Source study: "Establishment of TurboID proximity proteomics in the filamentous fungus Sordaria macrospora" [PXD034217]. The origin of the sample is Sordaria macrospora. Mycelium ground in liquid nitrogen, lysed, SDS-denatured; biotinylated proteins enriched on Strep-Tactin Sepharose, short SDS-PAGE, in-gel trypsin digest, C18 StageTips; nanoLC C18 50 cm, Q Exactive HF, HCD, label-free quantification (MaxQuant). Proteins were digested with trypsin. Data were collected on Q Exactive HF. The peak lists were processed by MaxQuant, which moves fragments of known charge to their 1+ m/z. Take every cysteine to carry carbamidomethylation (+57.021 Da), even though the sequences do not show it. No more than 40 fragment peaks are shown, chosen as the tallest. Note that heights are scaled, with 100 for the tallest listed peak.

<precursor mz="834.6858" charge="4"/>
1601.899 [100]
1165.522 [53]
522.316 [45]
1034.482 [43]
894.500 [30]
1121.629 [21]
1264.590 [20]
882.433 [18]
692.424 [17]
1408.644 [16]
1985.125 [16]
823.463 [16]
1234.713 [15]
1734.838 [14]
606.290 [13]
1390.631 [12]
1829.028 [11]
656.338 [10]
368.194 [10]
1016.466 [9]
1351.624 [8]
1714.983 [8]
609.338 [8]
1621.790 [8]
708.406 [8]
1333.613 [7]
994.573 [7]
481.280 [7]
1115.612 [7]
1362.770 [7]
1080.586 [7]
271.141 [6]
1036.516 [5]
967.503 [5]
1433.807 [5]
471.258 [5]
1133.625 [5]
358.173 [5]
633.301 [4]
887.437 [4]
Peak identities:
int. GVN	271.141
int. SGVN	358.173
int. PAAQ	368.194
int. PAAQL	481.280
y4	522.316
b5	606.290
int. PAAQLQ	609.338
y6	692.424
y7	823.463
b8-H2O	887.437
y8	894.500
b9-H2O	1016.466
b9	1034.482
y10	1121.629
b10	1165.522
y11	1234.713
b11	1264.590
b12-H2O	1333.613
b12	1351.624
y12	1362.770
b13-H2O	1390.631
b13	1408.644
y13	1433.807
y15	1601.899
y16	1714.983
b16	1734.838
y17	1829.028
y19	1985.125
Candidate: LQ[Ammonia-loss]VEH[Oxidation]PTTEMVSGVNLPAAQLQVAMGIPLHR, leaning, 75%; else none of these, doubtful, 25%
Measured neutral mass: 3334.714 Da